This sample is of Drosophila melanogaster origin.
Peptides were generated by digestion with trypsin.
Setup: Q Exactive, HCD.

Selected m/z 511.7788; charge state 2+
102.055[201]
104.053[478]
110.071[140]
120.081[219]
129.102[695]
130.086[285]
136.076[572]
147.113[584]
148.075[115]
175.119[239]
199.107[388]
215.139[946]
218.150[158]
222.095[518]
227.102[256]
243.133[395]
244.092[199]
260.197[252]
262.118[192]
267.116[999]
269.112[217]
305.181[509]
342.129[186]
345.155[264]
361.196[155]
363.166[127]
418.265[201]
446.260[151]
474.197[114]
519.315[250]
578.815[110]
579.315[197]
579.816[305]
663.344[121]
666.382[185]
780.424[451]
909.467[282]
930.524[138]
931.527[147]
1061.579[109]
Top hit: IENFTISAK (confidence 99%)
Elemental formula: C46H75N11O15
Theoretical neutral mass: 1021.5444 Da
Explained intensity: 48%
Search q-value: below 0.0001
From protein: ATP-binding cassette sub-family F member 1 (Dmel\CG1703, Q9VYW4)
Species: Drosophila melanogaster
Measured neutral mass: 1021.543 Da
Stretches of unproven order: none
Peak assignments: 147.113: y1, 218.150: y2, 305.181: y3, 418.265: y4, 519.315: y5, 666.382: y6, 780.424: y7, 909.467: y8, 243.133: b2, 129.102: y1-18, 130.086: y1-17, 215.139: a2, 345.155: int NFT-18, 363.166: int NFT, 102.055: Imm-E, 120.081: Imm-F